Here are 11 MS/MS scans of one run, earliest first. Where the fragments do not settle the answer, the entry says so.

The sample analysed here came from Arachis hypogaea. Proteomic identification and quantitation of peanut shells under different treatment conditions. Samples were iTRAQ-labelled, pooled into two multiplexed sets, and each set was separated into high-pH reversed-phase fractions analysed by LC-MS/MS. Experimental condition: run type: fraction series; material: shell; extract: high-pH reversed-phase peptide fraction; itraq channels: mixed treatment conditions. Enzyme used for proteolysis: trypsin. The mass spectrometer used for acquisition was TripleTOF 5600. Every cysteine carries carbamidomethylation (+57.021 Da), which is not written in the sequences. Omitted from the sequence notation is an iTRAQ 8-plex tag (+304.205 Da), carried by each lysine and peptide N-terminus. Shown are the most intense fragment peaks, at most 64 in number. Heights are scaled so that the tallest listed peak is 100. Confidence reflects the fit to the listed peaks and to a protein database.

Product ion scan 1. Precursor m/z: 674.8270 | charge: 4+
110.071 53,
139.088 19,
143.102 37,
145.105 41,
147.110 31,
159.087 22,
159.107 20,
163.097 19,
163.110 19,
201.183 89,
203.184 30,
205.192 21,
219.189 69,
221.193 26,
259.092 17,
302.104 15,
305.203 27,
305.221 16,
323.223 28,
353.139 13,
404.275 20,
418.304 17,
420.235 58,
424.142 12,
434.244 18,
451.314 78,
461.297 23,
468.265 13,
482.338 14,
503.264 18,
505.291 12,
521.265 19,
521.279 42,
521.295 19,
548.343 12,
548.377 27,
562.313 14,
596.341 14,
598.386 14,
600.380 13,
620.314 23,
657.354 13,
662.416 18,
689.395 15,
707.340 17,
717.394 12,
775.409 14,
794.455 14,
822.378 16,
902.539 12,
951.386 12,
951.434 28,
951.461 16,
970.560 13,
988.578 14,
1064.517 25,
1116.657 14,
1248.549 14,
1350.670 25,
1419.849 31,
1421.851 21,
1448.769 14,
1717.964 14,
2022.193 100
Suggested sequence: DTPVDDGEDVPEHETGTFK
How sure: fairly confident
Chemical formula: C102[13C]14H178N28[15N]2O43
Share of listed intensity explained: 18%
From protein: RanBD1 domain-containing protein (Ahy_A07g037366, A0A445CIJ3)
Protein positions: 23-41
Species: Arachis hypogaea
Order not shown by the fragments: P3-V4, D5-D9, V10-E12, H13-T17
Identified fragments: 451.314 y1 +K, 598.386 y2 +F, 562.313 y7^2, 1448.769 y10 +VPE, 420.235 b1 +D, 521.295 b2 +T, 717.394 b4 +PV, 1248.549 b9, 110.071 Imm-H

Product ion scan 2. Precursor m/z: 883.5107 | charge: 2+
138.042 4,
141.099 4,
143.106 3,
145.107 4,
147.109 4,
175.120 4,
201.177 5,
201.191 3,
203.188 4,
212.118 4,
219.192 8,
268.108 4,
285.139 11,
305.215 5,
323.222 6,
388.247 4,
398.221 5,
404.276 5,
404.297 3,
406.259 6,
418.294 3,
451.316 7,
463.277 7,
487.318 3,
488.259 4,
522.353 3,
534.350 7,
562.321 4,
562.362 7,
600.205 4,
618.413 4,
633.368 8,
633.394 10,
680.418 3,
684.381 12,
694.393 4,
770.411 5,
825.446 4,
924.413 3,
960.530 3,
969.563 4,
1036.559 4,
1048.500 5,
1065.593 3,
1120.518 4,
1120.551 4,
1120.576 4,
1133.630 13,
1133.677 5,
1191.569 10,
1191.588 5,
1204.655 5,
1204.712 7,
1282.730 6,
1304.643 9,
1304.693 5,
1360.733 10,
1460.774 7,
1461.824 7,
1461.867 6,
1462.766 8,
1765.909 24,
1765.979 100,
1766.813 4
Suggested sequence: TGVAPPAAIPVPSER
How sure: confident
Chemical formula: C72[13C]7H132N21[15N]O23
Share of listed intensity explained: 18%
From protein: SKI-interacting protein SKIP SNW domain-containing protein (Ahy_B05g074755, A0A444YZQ5)
Protein positions: 378-392
Species: Arachis hypogaea
Order not shown by the fragments: P6-A8, P10-E14
Identified fragments: 175.120 y1 +R, 684.381 y6, 1036.559 y10, 1133.630 y11 +P, 1204.655 y12 +A, 1360.733 y14 +GV, 406.259 b1 +T, 463.277 b2 +G, 633.394 b4 +VA, 969.563 b8, 534.350 a3

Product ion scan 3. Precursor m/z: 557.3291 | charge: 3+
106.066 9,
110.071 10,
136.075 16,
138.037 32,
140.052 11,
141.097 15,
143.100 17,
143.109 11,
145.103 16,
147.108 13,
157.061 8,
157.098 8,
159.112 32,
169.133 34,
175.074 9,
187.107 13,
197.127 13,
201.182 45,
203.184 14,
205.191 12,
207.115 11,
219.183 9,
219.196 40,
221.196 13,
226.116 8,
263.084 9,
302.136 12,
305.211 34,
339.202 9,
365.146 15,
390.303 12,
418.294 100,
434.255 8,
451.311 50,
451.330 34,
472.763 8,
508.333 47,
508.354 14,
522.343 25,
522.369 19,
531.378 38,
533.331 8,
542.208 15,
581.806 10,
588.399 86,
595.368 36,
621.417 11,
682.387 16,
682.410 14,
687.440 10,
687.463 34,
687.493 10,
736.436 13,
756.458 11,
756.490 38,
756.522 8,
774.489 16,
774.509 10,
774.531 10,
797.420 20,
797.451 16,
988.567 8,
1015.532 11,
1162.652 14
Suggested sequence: IIGVSVDSSGK
How sure: confident
Chemical formula: C59[13C]14H128N18[15N]2O23
Share of listed intensity explained: 42%
From protein: Glycine cleavage system P protein (Ahy_B06g085827, A0A444YVR3)
Protein positions: 371-381
Species: Arachis hypogaea
Order not shown by the fragments: none
Identified fragments: 451.311 y1 +K, 508.333 y2 +G, 595.368 y3 +S, 682.410 y4 +S, 797.420 y5 +D, 418.294 b1 +I, 531.378 b2 +I, 588.399 b3 +G, 687.463 b4 +V, 774.509 b5 +S, 1162.652 b9, 756.490 b5-H2O, 390.303 a1, 305.211 tag ion

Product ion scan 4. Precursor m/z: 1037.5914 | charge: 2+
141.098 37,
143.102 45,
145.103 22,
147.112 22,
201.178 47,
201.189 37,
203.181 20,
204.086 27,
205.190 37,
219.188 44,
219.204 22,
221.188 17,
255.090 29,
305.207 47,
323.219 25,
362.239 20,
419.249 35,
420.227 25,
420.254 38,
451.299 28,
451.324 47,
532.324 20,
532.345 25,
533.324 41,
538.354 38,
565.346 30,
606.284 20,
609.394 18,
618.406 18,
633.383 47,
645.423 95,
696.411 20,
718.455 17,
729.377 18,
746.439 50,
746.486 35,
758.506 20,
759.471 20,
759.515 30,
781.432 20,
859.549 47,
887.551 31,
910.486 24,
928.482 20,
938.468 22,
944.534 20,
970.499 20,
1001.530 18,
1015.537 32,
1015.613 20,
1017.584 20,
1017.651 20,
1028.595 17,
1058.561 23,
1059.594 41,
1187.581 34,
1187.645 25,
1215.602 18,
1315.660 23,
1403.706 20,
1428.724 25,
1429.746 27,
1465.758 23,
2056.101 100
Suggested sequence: NLILQGDATFSASK as its M+1 isotope
How sure: fairly confident
Chemical formula: C78[13C]14H153N23[15N]2O28
Share of listed intensity explained: 20%
Order not shown by the fragments: Q5-A8, T9-F10
Identified fragments: 451.324 y1 +K, 538.354 y2 +S, 609.394 y3 +A, 696.411 y4 +S, 944.534 y6 +TF, 1315.660 y10, 419.249 b1 +N, 532.345 b2 +L, 645.423 b3 +I, 758.506 b4 +L, 1028.595 parent-NH3^2, 759.515 b4 iso1

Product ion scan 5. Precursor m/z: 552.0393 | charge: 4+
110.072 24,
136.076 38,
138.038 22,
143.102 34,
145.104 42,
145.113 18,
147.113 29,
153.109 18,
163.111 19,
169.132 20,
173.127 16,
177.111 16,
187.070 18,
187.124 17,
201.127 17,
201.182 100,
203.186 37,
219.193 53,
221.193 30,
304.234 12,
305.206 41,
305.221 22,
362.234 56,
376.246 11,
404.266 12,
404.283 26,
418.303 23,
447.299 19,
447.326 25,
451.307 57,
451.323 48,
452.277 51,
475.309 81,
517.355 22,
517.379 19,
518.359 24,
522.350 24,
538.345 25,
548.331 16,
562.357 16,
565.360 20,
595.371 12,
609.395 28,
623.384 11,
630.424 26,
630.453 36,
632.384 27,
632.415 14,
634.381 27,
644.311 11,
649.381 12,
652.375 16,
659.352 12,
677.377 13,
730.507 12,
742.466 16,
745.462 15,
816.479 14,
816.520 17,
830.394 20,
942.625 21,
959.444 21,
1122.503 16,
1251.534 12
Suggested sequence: GLPVALVEYEGEQHGFR
How sure: leaning
Identified fragments: 830.394 y7, 959.444 y8 +E, 1122.503 y9 +Y, 1251.534 y10 +E, 362.234 b1 +G, 475.309 b2 +L, 742.466 b5 +PVA, 447.326 a2, 110.072 Imm-H, 136.076 Imm-Y

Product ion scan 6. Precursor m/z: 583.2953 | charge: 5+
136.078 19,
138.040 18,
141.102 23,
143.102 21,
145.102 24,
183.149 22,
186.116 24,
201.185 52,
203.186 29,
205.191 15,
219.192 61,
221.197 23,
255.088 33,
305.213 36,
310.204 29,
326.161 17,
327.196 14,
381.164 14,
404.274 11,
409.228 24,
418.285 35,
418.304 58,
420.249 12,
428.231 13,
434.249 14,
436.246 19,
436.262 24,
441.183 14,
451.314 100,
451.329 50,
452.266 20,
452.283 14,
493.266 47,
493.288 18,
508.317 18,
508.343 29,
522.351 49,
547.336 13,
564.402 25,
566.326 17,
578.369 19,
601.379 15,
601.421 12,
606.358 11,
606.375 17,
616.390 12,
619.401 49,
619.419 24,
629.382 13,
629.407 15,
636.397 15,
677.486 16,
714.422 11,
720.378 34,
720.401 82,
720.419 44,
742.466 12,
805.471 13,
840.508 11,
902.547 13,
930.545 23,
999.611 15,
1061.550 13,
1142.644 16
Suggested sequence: MGINPIMMSAGELESGNAGEPAK
How sure: fairly confident
Chemical formula: C109[13C]14H206N32[15N]2O40S3
Share of listed intensity explained: 28%
Order not shown by the fragments: P5-I6, M8-A18, G19-E20
Identified fragments: 451.314 y1 +K, 522.351 y2 +A, 619.401 y3 +P, 310.204 y3^2, 805.471 y5 +GE, 436.246 b1 +M, 493.266 b2 +G, 606.358 b3 +I, 720.401 b4 +N, 930.545 b6 +PI, 1061.550 b7 +M, 578.369 a3
Probably mixed in: LPNLLSGLQGK (3+, m/z 583.36): 629.382 b3, 636.397 y3, 742.466 b4, 999.611 b7

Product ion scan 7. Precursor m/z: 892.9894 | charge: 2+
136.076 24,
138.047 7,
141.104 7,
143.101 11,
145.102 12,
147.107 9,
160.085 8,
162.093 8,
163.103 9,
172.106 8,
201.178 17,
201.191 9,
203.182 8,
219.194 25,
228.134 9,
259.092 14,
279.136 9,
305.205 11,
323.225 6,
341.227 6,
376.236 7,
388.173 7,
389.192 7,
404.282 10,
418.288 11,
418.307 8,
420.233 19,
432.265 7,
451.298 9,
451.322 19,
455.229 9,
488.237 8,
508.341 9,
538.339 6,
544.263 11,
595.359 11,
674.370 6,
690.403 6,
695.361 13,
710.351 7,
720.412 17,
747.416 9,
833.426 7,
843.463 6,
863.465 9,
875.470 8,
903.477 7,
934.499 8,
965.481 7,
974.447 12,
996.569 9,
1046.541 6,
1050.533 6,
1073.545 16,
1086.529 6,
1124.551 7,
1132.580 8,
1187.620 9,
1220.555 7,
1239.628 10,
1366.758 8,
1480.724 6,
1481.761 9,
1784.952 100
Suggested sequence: DSSVAVIVYDVASR
How sure: leaning
Identified fragments: 432.265 y4, 710.351 y6 +YD, 420.233 b1 +D, 863.465 b6, 674.370 y13-H2O^2, 136.076 Imm-Y

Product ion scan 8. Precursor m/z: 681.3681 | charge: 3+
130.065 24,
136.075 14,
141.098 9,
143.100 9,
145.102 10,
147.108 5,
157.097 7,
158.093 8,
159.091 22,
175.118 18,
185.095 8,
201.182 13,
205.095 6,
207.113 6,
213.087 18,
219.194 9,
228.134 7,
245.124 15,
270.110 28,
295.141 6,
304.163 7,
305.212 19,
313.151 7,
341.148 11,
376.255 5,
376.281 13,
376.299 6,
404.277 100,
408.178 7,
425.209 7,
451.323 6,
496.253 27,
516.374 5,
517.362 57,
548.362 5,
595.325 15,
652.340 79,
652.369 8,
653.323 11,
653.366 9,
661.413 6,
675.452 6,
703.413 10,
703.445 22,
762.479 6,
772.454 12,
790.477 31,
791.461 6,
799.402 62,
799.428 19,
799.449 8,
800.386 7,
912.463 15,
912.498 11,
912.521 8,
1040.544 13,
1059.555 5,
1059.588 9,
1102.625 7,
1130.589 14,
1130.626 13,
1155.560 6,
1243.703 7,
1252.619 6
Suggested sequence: VIWSPDGALFGVAYSR
How sure: confident
Chemical formula: C89[13C]7H144N23[15N]O25
Share of listed intensity explained: 72%
Order not shown by the fragments: Y14-S15
Identified fragments: 175.118 y1 +R, 425.209 y3 +YS, 496.253 y4 +A, 595.325 y5 +V, 652.340 y6 +G, 799.402 y7 +F, 912.498 y8 +L, 1040.544 y10 +GA, 1155.560 y11 +D, 1252.619 y12 +P, 404.277 b1 +V, 517.362 b2 +I, 703.445 b3 +W, 790.477 b4 +S, 1059.588 b7 +PDG, 1130.626 b8 +A, 1243.703 b9 +L, 158.093 y1-NH3, 245.124 y2-NH3, 772.454 b4-H2O, 376.281 a1, 675.452 a3, 762.479 a4, 1102.625 a8, 157.097 internal GV, 205.095 internal FG, 213.087 internal PD, 228.134 internal GVA, 270.110 internal PDG, 304.163 internal FGV, 341.148 internal PDGA, 136.075 Imm-Y, 159.091 Imm-W, 305.212 tag ion

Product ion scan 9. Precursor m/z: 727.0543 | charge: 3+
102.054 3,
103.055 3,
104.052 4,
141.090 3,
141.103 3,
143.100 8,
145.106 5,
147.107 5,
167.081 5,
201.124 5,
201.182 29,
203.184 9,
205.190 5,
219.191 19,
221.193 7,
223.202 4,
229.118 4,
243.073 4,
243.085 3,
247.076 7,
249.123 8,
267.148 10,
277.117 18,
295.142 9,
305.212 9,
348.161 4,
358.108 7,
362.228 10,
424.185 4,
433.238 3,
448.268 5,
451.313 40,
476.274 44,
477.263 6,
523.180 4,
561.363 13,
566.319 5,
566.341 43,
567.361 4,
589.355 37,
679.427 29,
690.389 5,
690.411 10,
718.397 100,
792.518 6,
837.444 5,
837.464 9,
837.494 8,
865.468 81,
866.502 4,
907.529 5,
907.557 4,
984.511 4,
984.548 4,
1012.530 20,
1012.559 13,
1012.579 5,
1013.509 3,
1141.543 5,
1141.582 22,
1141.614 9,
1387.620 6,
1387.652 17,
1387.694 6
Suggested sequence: GNLEFFEMDLLDK
How sure: confident
Chemical formula: C85[13C]14H155N21[15N]2O29S
Share of listed intensity explained: 68%
Order not shown by the fragments: none
Identified fragments: 451.313 y1 +K, 566.341 y2 +D, 679.427 y3 +L, 792.518 y4 +L, 907.529 y5 +D, 362.228 b1 +G, 476.274 b2 +N, 589.355 b3 +L, 718.397 b4 +E, 865.468 b5 +F, 1012.530 b6 +F, 1141.582 b7 +E, 1387.652 b9 +MD, 561.363 a3, 201.124 internal DL-CO, 229.118 internal DL, 249.123 internal EF-CO, 267.148 internal FF-CO, 277.117 internal EF, 295.142 internal FF, 424.185 internal EFF, 523.180 internal FEMD, 102.054 Imm-E, 104.052 Imm-M, 305.212 tag ion

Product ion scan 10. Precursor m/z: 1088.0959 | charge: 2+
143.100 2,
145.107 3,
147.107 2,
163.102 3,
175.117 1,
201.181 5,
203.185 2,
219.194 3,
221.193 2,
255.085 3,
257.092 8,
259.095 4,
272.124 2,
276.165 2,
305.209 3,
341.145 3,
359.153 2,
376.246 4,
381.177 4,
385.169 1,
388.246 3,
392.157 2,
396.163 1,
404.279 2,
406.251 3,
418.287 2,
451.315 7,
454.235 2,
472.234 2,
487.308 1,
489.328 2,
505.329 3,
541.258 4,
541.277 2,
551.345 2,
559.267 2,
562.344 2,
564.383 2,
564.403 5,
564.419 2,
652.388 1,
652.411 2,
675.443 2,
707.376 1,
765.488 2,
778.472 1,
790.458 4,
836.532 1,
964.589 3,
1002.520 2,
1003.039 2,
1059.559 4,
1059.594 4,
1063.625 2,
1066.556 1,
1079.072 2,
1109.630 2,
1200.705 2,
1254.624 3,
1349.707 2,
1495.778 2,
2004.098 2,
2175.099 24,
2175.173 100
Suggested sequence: TVGLDFEGMIEDIK
How sure: fairly confident
Chemical formula: C83[13C]14H159N21[15N]2O30S
Share of listed intensity explained: 49%
Order not shown by the fragments: T1-V2, F6-E7, G8-M9, I10-D12
Identified fragments: 451.315 y1 +K, 564.403 y2 +I, 1109.630 y7, 505.329 b2 +TV, 562.344 b3 +G, 675.443 b4 +L, 790.458 b5 +D, 1066.556 b7 +FE, 1254.624 b9 +GM, 1349.707 b10-H2O, 1079.072 parent-H2O^2, 2175.173 parent, 305.209 tag ion

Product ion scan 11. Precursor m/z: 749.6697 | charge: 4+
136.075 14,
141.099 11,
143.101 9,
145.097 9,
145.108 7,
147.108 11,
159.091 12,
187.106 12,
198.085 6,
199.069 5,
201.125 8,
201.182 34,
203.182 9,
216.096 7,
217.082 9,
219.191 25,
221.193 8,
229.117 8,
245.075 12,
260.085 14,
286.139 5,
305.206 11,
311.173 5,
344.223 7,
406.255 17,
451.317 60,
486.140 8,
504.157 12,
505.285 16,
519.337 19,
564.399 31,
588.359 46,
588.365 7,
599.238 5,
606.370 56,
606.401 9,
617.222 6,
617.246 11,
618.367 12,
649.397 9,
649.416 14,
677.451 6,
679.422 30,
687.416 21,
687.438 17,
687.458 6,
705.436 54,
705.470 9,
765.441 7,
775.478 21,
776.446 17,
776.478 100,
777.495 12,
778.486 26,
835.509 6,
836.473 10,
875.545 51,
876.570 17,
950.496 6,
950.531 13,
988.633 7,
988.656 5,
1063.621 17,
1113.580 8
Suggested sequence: TLSVAVINESGDINTIADVVDLK as its M+1 isotope
How sure: fairly confident
Competing matches: TLSVAVTNDNGDITTIAQVVDLK (doubtful)
Another sequence also explains some of the peaks.
Chemical formula: C117[13C]14H224N32[15N]2O44
Share of listed intensity explained: 53%
Order not shown by the fragments: N8-I16, A17-V19
Identified fragments (top candidate): 451.317 y1 +K, 564.399 y2 +L, 679.422 y3 +D, 778.486 y4 +V, 1063.621 y7 +ADV, 406.255 b1 +T, 519.337 b2 +L, 606.370 b3 +S, 705.436 b4 +V, 776.478 b5 +A, 875.545 b6 +V, 988.633 b7 +I, 588.365 b3-H2O, 687.438 b4-H2O, 187.106 internal SV, 198.085 internal NT-H2O, 199.069 internal ES-H2O, 216.096 internal NT, 217.082 internal ES, 229.117 internal DI, 260.085 internal SGD, 286.139 internal GDI